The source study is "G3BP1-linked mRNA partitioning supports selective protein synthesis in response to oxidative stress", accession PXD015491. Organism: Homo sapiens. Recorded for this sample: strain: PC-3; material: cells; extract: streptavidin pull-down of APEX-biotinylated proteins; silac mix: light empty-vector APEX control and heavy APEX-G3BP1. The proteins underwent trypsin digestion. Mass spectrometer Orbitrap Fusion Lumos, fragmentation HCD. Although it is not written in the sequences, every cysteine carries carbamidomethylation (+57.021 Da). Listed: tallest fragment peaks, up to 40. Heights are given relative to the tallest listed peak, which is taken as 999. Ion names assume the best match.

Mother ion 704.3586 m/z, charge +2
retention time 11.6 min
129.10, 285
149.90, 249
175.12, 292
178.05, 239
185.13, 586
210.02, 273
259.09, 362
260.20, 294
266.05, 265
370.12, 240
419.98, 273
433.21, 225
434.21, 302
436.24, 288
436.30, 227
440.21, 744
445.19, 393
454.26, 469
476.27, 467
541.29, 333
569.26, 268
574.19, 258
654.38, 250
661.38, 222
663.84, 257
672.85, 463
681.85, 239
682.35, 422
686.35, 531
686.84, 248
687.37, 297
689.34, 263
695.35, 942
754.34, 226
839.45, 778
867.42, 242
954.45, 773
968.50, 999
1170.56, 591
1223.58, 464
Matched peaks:
y1	185.13
b8^2+	434.21
b4	440.21
y4	454.26
y5	541.29
b5	569.26
y6	654.38
prec-H2O^2+	695.35
b7	754.34
y8	839.45
b8	867.42
b9	954.45
y9	968.50
y11	1170.56
b12	1223.58
Putative peptide: AR[+10.0083]SDEGQLSPATR[+10.0083] 99%
Share of listed intensity explained: 51%
Bond coverage: 7 of 12
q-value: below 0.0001
Protein match: Plectin (PLEC, Q15149)
Species: Homo sapiens
Neutral mass: 1406.703 Da
Residues whose order the peaks leave open: A1-R2, S3-D4, G6-Q7, P10-T12